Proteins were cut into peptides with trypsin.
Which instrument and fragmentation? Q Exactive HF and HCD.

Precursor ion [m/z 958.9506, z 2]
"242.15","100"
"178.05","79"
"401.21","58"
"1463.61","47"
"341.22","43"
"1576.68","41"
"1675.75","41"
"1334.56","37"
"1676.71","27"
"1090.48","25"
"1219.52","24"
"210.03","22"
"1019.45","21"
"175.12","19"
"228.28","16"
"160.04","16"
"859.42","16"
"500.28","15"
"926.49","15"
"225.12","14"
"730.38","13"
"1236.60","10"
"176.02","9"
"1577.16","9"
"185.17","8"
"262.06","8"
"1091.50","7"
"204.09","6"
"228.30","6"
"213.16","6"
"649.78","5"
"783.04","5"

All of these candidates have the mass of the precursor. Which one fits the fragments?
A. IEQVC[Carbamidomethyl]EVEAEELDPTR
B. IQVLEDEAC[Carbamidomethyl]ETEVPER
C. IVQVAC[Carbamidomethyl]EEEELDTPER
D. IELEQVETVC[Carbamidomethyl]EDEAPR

B, sequence IQVLEDEAC[Carbamidomethyl]ETEVPER. The b and y ions that match come to 3 for A, 14 for B, 7 for C and 1 for D.

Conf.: 99%
Identified fragments: y1 175.12, b2-NH3 225.12, b2 242.15, b3 341.22, y3 401.21, y4 500.28, y6 730.38, y7 859.42, y8 1019.45, y9 1090.48, y10 1219.52, y11 1334.56, y12 1463.61, y13 1576.68, y14 1675.75